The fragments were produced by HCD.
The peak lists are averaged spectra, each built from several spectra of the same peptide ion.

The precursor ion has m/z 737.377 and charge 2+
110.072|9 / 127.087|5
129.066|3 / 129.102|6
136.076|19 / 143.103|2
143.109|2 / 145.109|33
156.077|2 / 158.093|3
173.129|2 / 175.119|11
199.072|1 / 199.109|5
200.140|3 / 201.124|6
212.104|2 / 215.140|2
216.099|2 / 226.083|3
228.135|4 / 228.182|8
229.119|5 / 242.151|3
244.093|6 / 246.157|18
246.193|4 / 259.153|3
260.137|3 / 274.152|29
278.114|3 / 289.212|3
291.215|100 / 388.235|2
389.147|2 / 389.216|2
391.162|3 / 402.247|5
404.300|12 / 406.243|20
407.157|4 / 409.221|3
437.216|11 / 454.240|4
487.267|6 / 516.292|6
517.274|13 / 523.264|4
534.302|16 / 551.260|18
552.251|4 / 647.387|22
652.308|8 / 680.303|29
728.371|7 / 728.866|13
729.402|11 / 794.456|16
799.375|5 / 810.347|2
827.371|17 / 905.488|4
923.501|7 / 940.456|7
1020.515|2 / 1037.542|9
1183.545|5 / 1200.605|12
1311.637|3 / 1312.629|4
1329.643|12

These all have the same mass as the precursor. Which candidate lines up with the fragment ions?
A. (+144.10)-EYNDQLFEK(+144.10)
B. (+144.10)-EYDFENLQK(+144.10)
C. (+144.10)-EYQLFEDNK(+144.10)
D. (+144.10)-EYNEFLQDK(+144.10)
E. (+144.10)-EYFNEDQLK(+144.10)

D
b and y ions that find a matching peak: 8 for A, 8 for B, 6 for C, 15 for D and 9 for E.

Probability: 0.99
Fragment matches: 291.22 is y1, 145.11 is whole tag, 274.15 is b1, 680.30 is b4, 647.39 is y4, 406.24 is y2, 136.08 is imm. Y, 246.16 is a1, 551.26 is b3, 827.37 is b5, 534.30 is y3, 794.46 is y5, 517.27 is y3-NH3, 728.87 is p-NH3++, 1200.61 is y8, 437.22 is b2, 1037.54 is y7, 652.31 is a4, 940.46 is b6, 923.50 is y6, 728.37 is p-H2O++, 516.29 is y3-H2O, 244.09 is int. NE, 799.38 is a5, 1183.55 is b8, 523.26 is a3, 407.16 is int. YNE, 905.49 is y6-H2O, 391.16 is int. NEF, 278.11 is int. YN, 242.15 is int. LQ, 409.22 is a2, 226.08 is int. NE-H2O, 216.10 is int. NE-CO, 388.24 is y2-H2O, 810.35 is b5-NH3, 1020.52 is y7-NH3, 389.15 is int. YNE-H2O, 389.22 is y2-NH3